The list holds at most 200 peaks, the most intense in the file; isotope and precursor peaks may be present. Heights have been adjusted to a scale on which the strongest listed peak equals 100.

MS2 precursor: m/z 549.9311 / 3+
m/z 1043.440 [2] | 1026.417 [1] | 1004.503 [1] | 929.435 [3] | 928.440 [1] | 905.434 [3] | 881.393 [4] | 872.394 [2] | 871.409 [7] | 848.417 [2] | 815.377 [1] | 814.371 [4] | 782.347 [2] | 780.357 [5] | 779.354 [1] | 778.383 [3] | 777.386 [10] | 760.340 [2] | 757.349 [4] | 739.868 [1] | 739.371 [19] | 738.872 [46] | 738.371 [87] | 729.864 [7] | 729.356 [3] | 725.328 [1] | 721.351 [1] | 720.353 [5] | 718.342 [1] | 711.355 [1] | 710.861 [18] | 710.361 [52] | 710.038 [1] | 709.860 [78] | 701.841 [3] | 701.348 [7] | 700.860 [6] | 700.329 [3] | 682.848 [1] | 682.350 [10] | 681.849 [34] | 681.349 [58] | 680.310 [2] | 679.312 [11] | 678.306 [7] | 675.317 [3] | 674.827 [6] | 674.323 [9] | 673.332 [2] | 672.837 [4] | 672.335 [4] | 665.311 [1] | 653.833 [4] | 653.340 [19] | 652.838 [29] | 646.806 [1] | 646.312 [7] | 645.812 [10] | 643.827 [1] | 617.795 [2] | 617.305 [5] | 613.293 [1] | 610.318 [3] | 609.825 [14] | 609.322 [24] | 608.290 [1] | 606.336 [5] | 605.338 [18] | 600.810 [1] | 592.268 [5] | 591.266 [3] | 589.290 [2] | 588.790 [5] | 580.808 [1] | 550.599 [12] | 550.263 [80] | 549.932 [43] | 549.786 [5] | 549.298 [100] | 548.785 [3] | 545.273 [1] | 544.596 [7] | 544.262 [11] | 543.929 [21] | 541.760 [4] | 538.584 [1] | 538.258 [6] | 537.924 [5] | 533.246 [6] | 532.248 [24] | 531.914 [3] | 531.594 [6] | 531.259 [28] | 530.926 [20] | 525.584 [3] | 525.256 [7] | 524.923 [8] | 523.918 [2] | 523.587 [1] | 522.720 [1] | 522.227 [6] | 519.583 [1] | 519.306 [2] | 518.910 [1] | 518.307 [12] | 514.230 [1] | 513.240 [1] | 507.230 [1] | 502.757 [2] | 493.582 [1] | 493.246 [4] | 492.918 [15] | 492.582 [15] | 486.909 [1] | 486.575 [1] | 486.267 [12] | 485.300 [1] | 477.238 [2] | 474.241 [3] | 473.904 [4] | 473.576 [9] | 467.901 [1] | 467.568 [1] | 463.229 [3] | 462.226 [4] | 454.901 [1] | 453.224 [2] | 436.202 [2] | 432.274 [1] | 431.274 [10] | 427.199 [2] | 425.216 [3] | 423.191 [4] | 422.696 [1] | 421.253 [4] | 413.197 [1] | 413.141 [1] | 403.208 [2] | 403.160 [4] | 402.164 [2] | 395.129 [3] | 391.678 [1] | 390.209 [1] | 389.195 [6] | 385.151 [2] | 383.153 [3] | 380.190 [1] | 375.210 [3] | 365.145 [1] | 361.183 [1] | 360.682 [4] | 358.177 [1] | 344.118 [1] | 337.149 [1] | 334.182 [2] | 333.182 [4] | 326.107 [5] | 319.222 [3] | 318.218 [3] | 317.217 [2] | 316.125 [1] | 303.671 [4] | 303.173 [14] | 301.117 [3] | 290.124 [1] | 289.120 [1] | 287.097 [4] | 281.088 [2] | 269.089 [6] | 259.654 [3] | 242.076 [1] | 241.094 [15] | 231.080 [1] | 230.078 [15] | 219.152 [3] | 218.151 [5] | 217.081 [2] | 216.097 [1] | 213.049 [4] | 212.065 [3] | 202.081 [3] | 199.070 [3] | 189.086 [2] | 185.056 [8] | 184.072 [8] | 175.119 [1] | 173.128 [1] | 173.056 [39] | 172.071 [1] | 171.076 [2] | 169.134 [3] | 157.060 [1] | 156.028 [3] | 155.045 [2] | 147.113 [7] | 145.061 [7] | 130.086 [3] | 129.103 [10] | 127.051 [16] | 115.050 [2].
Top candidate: GN(+0.98)GGGSGRVGAGDSSGARK, highly likely, 90%
Formula: C62H106N26O27 | Theoretical neutral mass: 1646.7721 Da | Intensity explained: 68% | Bonds covered: 16 of 18 | Protein: Very-long-chain (3R)-3-hydroxyacyl-CoA dehydratase 2 (Hacd2, Q9D3B1)
Fragment ions: 115.050 (int GG), 129.103 (y1-H2O), 130.086 (y1-NH3), 145.061 (a2), 147.113 (y1), 155.045 (b2-H2O), 156.028 (b2-NH3), 172.071 (int GGG), 173.056 (b2), 202.081 (a3), 212.065 (b3-H2O), 213.049 (b3-NH3), 216.097 (int SGA), 230.078 (b3), 231.080 (b3 isotope), 259.654 (y5++), 269.089 (b4-H2O), 287.097 (b4), 301.117 (int GAGD), 303.173 (y6++), 316.125 (a5), 326.107 (b5-H2O), 344.118 (b5), 360.682 (y7++), 361.183 (y7++ isotope), 380.190 (y8-H2O++), 389.195 (y8++), 391.678 (b10-H2O++), 413.141 (b6-H2O), 427.199 (b11-H2O++), 431.274 (y4), 432.274 (y4 isotope), 436.202 (b11++), 453.224 (y10++), 473.576 (y16+++), 492.582 (y17+++), 492.918 (y17+++ isotope), 502.757 (y11++), 518.307 (y5), 519.306 (y5 isotope), 522.227 (b13++), 530.926 (y18+++), 531.259 (y18+++ isotope), 531.594 (y18+++ 2nd isotope), 543.929 (prec-H2O+++), 544.262 (prec-H2O+++ isotope), 544.596 (prec-H2O+++ 2nd isotope), 549.932 (prec+++), 550.263 (prec+++ isotope), 550.599 (prec+++ 2nd isotope), 580.808 (y12++), 600.810 (y13-NH3++), 605.338 (y6), 606.336 (y6 isotope), 609.322 (y13++), 609.825 (y13++ isotope), 643.827 (y14-H2O++), 652.838 (y14++), 653.340 (y14++ isotope), 672.335 (y15-H2O++), 672.837 (y15-H2O++ isotope), 681.349 (y15++), 681.849 (y15++ isotope), 682.350 (y15++ 2nd isotope), 682.848 (y15++ 3rd isotope), 700.860 (y16-H2O++), 701.348 (y16-NH3++), 709.860 (y16++), 710.361 (y16++ isotope), 710.861 (y16++ 2nd isotope), 720.353 (y7), 721.351 (y7 isotope), 725.328 (b9-H2O), 729.356 (y17-H2O++), 729.864 (y17-NH3++), 738.371 (y17++), 738.872 (y17++ isotope), 739.371 (y17++ 2nd isotope), 739.868 (y17++ 3rd isotope), 777.386 (y8), 778.383 (y8 isotope), 782.347 (b10-H2O), 848.417 (y9), 871.409 (b11), 905.434 (y10), 928.440 (b12), 1004.503 (y11), 1026.417 (b13-NH3), 1043.440 (b13)

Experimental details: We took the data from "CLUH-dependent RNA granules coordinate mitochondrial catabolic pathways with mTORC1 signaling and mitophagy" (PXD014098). Sample organism: Mus musculus. Experimental condition: material: primary hepatocytes; genotype: liver-specific Cluh knockout. The digesting enzyme was trypsin. Fragmentation by HCD; spectra measured on Q Exactive.